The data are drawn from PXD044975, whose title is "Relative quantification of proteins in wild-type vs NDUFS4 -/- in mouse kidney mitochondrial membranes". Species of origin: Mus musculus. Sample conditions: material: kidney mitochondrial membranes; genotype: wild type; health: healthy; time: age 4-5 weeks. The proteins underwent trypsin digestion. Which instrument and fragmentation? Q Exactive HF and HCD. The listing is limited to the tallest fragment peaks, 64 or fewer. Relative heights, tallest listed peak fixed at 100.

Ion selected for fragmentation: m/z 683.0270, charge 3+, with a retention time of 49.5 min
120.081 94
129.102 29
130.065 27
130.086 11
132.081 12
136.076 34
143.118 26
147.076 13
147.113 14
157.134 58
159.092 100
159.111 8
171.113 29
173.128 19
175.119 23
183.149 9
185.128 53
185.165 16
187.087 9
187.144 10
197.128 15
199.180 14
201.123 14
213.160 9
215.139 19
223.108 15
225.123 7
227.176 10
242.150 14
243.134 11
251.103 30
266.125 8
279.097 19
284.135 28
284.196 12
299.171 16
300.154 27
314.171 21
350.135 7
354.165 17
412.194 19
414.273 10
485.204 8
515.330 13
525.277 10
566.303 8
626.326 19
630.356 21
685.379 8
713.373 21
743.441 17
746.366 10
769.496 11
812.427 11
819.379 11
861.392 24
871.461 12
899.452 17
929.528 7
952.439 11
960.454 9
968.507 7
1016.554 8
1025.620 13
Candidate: LAEIVGMHDLGVSVTLGAHQ
ID confidence: 90%
Alternative assignments: none
Molecular formula: C89H147N25O28S | Calculated mass: 2046.0568 Da | Share of listed intensity explained: 20% | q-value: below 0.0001 | Precursor neutral mass: 2046.059 Da | Peptide ends: one end was not made by the enzyme | Order taken from the database: L1-A2, I4-L10, G11-V12, S13-V14, G17-A18
Matched peaks: 147.076 (y1) | 157.134 (a2) | 185.128 (b2) | 266.125 (y2-18) | 284.135 (y2) | 314.171 (b3) | 412.194 (y4) | 525.277 (y5) | 626.326 (y6) | 812.427 (y8) | 968.507 (y10)